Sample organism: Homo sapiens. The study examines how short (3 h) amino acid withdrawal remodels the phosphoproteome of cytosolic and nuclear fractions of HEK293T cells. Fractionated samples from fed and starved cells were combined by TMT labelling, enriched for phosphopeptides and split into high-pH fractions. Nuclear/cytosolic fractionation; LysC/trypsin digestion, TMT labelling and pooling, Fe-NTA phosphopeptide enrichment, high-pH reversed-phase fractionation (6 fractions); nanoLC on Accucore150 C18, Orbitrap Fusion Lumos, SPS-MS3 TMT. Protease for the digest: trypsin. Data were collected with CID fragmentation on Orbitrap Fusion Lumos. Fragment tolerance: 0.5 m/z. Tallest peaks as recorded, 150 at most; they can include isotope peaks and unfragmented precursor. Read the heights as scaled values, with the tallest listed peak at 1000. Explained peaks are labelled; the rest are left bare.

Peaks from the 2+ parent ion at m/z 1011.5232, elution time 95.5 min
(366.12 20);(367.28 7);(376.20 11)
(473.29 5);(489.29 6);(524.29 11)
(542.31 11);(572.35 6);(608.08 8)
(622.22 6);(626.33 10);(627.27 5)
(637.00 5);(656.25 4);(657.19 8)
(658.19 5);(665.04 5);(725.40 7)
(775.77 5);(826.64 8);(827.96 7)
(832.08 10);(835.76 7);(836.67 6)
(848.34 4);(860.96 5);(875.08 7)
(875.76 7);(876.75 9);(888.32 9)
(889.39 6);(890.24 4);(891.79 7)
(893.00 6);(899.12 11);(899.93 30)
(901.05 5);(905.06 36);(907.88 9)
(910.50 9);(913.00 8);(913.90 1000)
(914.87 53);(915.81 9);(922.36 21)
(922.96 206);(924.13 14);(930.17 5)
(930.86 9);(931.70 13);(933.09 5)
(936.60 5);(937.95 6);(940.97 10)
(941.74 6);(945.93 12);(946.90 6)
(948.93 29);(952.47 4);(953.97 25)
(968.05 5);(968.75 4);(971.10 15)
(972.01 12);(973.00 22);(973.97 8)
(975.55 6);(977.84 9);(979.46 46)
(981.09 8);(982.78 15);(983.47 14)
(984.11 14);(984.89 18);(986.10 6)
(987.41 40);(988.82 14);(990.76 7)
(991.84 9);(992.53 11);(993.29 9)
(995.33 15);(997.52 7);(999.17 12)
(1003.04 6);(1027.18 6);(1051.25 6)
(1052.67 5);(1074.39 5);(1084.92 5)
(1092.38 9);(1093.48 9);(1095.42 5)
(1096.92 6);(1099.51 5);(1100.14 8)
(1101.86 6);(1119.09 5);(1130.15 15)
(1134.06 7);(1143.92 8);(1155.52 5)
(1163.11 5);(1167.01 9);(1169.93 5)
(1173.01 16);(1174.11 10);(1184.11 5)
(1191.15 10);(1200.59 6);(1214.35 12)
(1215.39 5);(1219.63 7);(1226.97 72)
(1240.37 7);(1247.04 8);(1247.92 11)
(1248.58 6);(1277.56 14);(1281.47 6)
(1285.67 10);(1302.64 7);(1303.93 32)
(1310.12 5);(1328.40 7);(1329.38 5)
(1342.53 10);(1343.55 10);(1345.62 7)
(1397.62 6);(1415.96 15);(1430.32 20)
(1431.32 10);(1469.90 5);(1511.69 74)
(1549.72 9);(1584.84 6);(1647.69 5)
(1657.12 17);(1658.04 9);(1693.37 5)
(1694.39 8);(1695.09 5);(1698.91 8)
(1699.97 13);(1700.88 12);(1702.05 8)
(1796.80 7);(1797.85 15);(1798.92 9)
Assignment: [+229.1629]-SRS[+79.9663]PLGFY[+79.9663]VHLK[+229.1629] 35%; alternatively [+229.1629]-S[+79.9663]RS[+79.9663]PLGFYVHLK[+229.1629] 10%; alternatively [+229.1629]-S[+79.9663]RSPLGFY[+79.9663]VHLK[+229.1629] 10%
These differ only in where the modification sits.
Measured neutral mass: 2021.032 Da